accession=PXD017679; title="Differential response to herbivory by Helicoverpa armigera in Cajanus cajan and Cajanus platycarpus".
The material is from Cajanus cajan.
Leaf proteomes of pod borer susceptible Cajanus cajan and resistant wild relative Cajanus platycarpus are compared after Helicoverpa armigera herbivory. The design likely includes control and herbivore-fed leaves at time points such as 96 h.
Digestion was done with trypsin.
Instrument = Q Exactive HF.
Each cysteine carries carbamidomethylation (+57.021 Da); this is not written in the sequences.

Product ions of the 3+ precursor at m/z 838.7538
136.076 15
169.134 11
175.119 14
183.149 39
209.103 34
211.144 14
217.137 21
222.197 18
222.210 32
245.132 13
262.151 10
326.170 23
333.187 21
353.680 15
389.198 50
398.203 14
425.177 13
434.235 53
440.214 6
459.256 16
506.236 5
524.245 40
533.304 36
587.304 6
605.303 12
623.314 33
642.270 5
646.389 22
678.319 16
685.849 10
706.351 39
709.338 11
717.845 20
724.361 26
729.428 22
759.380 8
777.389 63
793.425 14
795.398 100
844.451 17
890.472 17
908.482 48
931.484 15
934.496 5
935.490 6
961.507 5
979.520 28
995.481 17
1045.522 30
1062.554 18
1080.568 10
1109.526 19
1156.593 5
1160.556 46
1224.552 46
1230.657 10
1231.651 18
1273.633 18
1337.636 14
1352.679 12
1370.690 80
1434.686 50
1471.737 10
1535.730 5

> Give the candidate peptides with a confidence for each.
AHTDVVTAIATPIDNSDM[+15.9949]IVTASR
How sure: secure, 98%

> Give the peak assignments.
y1 175.119, y2 262.151, y3 333.187, y4 434.235, y5 533.304, y6 646.389, y7 793.425, y9 995.481, y10 1109.526, y11 1224.552, y12 1337.636, y13 1434.686, y13(2+) 717.845, y14 1535.730, b2 209.103, b4 425.177, b5 524.245, b6 623.314, b7 724.361, b8 795.398, b8(2+) 398.203, b9 908.482, b10 979.520, b11 1080.568, y7-CH4SO 729.428, y8-CH4SO 844.451, y9-CH4SO 931.484, y10-CH4SO 1045.522, y11-CH4SO 1160.556, y12-CH4SO 1273.633, y13-CH4SO 1370.690, y13-CH4SO(2+) 685.849, y13-NH3(2+) 709.338, y14-CH4SO 1471.737, b5-H2O 506.236, b6-H2O 605.303, b7-H2O 706.351, b7-H2O(2+) 353.680, b8-H2O 777.389, b8-H2O(2+) 389.198, b9-H2O 890.472, b10-H2O 961.507, b11-H2O 1062.554, int(PI-CO) 183.149, int(PI) 211.144, int(PID) 326.170, int(PIDN) 440.214, int(PIDNSD) 642.270

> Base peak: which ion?
The peak at m/z 795.398 is assigned to b8, which represents the first 8 residues (AHTDVVTA), charge 1+.

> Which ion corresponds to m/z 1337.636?
m/z: 1337.636 | Ion: y12 | Description: the last 12 residues (IDNSDMIVTASR), charge 1+